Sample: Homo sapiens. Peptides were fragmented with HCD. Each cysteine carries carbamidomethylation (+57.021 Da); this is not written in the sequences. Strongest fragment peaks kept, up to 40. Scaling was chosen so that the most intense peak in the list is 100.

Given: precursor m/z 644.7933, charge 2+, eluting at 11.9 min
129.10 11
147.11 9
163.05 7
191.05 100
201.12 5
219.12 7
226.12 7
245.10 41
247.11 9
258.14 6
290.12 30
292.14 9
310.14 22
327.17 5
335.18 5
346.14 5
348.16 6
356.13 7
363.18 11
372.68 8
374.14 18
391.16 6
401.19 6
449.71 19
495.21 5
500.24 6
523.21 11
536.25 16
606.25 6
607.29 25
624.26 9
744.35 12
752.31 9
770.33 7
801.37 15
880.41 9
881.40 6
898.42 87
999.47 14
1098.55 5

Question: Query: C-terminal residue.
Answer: Lysine, i.e. K.

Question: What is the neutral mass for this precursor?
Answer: 1287.572 Da, found by subtracting 1.00728 from the m/z and multiplying the difference by 2.

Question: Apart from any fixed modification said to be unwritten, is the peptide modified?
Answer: Yes. Modification(s): carbamylation on the N-terminus and oxidation on M1.

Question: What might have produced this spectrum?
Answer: [Carbamyl]-M[Oxidation]VTPGHACTQK
Confidence in the match: confident, 99%

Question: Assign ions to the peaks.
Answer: y1-H2O (129.10), y1 (147.11), a1 (163.05), b1 (191.05), internal VT (201.12), b2-CH4SO (226.12), y2-NH3 (258.14), b2 (290.12), internal PGH (292.14), b3-CH4SO (327.17), internal PGHA (363.18), y6 2+ (372.68), b3 (391.16), y7 2+ (401.19), y8 2+ (449.71), y9 2+ (500.24), internal PGHAC (523.21), y4 (536.25), y5 (607.29), internal PGHACT (624.26), y6 (744.35), y7 (801.37), y8-H2O (880.41), y8-NH3 (881.40), y8 (898.42), y9 (999.47), y10 (1098.55)

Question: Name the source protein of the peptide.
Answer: Fructose-bisphosphate aldolase A (ALDOA, P04075), residues 233 to 243.